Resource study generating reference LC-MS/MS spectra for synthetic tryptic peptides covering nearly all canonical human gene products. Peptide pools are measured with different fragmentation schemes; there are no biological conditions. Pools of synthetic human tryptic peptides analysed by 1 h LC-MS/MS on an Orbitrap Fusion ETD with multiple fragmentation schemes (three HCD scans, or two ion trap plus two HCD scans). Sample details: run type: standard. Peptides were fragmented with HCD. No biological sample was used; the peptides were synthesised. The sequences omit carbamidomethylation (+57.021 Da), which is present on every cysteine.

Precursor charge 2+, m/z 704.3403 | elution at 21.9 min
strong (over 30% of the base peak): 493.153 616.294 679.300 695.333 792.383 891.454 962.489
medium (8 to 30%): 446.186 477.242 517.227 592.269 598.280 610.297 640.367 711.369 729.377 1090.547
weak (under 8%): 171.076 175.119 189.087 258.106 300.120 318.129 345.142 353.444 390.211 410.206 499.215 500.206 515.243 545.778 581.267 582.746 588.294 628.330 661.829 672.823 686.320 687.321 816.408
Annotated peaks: 792.383 is y7, 679.300 is y6, 616.294 is b6, 891.454 is y8, 962.489 is y9, 695.333 is parent-H2O 2+, 517.227 is b5, 729.377 is b7, 592.269 is y5, 446.186 is b4, 610.297 is y11 2+, 598.280 is b6-H2O, 1090.547 is y10, 711.369 is b7-H2O, 477.242 is y4, 499.215 is b5-H2O, 545.778 is y10 2+, 816.408 is b8, 318.129 is b3, 175.119 is y1, 300.120 is b3-H2O, 588.294 is a6, 189.087 is b2, 258.106 is internal EQ, 171.076 is b2-H2O, 390.211 is y3, 345.142 is internal SEQ
Best match: TSEQAVLSDSNTR
Probability: 99%
Close rivals: none
Modified residues: none
Elemental formula: C55H94N18O25
Precursor error: +1.6 ppm
Backbone bonds with an ion: 10 of 12
Measured neutral mass: 1406.666 Da